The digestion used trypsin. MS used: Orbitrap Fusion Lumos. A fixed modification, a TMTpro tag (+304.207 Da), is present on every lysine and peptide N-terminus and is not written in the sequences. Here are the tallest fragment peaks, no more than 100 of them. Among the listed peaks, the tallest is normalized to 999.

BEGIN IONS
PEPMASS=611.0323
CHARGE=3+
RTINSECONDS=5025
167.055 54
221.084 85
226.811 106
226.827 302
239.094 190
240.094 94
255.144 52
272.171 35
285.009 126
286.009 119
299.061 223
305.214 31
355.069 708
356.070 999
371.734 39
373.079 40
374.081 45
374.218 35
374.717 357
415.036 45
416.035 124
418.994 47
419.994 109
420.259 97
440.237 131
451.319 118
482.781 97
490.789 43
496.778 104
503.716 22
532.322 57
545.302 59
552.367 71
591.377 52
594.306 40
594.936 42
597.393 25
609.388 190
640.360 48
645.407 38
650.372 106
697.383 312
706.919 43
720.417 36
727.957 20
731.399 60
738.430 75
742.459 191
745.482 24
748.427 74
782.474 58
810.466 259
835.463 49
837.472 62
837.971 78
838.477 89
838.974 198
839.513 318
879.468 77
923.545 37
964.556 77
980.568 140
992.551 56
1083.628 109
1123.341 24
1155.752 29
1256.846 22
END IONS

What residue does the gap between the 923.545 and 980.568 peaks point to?
Gap: 57.023 | Match: glycine (G) | Residue mass: 57.021

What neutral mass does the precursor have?
1830.075 Da, which is the difference m/z − 1.00728 multiplied by 3.

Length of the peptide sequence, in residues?
Residue count: 12.

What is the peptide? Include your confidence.
SFTGILGLEGTK (99%)

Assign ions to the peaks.
451.32 is y1; 552.37 is y2; 609.39 is y3; 738.43 is y4; 720.42 is y11^2; 640.36 is b3; 697.38 is b4; 810.47 is b5; 923.55 is b6; 980.57 is b7; 591.38 is y3-H2O; 782.47 is a5; 305.21 is intact tag

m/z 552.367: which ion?
m/z 552.367, ion y2, the last 2 residues (TK), charge 1+.